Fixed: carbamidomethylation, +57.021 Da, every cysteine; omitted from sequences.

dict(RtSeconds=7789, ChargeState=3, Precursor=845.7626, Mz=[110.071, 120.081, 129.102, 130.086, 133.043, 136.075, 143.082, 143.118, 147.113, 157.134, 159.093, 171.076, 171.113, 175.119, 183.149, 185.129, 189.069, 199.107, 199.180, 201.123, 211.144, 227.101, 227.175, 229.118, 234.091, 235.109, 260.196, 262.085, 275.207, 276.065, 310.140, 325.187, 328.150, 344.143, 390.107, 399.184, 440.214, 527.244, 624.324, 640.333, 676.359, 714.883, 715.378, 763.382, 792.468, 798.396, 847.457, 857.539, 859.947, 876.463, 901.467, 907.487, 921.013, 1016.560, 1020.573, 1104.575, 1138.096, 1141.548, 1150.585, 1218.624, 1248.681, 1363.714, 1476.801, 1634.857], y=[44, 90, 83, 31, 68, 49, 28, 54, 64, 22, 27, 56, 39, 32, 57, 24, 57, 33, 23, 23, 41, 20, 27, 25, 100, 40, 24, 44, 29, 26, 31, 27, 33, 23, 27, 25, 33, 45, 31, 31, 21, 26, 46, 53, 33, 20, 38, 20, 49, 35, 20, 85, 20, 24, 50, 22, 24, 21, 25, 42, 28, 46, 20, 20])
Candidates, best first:
#1 CTPTEAQLSAIDDLIDSMSLVKK: high
Elemental formula: C107H183N27O39S2; Mass error: +2.0 ppm; Explained intensity: 37%; Bond coverage: 10 of 22; Protein match: X-ray repair cross-complementing protein 5 (Xrcc5, P27641); Residues: 444-466; Order taken from the database: C1-T2, P3-L8, S9-A10, D13-L14, S17-V21
Interpreted peaks: a2 234.091, y8 907.487, y1-H2O 129.102, a1 133.043, y1 147.113, y9 1020.573, y12 1363.714, internal PTEAQ 527.244, b2 262.085, internal PTE 328.150, y7 792.468, y1-NH3 130.086, internal PTEAQL 640.333, internal PTE-H2O 310.140, y2 275.207, y11 1248.681, internal PTEA 399.184, internal IDD 344.143, y15 1634.857, y13 1476.801

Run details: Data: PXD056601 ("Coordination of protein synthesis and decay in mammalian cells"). Sample species: Mus musculus. The protease used was trypsin. Instrument = Orbitrap Exploris 480; fragmentation = HCD.